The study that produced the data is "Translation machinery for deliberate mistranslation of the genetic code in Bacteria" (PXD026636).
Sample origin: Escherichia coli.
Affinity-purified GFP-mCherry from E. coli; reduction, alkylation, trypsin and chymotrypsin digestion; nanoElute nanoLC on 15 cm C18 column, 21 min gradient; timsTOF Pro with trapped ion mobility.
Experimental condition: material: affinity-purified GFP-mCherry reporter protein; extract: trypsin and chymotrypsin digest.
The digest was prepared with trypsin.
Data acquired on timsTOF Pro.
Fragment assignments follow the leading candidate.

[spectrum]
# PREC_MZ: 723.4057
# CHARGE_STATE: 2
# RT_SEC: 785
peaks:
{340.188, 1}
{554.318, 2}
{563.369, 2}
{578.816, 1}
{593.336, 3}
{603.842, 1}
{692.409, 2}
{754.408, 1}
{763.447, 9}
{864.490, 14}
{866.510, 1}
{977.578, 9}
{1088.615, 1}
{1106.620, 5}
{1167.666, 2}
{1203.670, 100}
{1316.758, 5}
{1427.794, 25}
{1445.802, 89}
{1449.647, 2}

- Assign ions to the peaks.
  {"340.19": "b3", "563.37": "y4", "593.34": "y10-H2O²⁺", "692.41": "y5", "754.41": "b7", "763.45": "y6", "864.49": "y7", "977.58": "y8", "1088.62": "y9-H2O", "1106.62": "y9", "1203.67": "y10", "1316.76": "y11", "1445.80": "p"}

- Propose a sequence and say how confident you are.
  ELPELTAEFIKR (very high, 99%)